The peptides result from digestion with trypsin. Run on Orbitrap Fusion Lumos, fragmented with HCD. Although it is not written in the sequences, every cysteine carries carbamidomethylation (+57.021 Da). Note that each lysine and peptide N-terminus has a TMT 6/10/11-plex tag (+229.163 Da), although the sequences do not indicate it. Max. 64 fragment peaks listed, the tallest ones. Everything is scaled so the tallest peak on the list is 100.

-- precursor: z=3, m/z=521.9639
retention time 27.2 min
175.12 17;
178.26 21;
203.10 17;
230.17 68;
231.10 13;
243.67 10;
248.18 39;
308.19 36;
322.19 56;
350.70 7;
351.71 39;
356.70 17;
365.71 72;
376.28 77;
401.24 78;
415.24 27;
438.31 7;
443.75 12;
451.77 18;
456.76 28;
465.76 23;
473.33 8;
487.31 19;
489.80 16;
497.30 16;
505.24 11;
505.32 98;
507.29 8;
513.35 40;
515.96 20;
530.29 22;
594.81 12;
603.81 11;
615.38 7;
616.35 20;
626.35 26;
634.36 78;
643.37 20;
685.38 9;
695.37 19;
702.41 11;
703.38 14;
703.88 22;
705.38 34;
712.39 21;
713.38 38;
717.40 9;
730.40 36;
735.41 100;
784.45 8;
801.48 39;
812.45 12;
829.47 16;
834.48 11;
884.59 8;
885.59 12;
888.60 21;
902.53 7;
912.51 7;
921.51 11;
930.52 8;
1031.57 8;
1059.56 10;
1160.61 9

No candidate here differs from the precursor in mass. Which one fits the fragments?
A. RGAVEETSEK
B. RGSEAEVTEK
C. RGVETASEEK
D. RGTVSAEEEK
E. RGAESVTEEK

Best fit: E

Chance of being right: 99%
Fragment assignments:
735.41	y(4)
505.32	y(2)
634.36	y(3)
376.28	y(1)
365.71	b(5)++
230.17	cleaved tag
322.19	b(4)++
801.48	a(6)
713.38	b(5)-NH3
730.40	b(5)
456.76	b(7)-H2O++
415.24	b(6)++
626.35	b(4)-NH3
465.76	b(7)++
530.29	b(8)++
712.39	b(5)-H2O
616.35	y(3)-H2O
515.96	p-H2O+++
643.37	b(4)
487.31	y(2)-H2O
356.70	b(5)-H2O++
203.10	int. TE-CO
829.47	b(6)
497.30	b(3)-NH3
231.10	int. TE
594.81	b(9)++
812.45	b(6)-NH3
921.51	y(6)
834.48	y(5)
702.41	a(5)
1059.56	b(8)
1160.61	y(9)-H2O
717.40	y(4)-H2O
1031.57	a(8)
930.52	b(7)
615.38	a(4)
902.53	a(7)
912.51	b(7)-H2O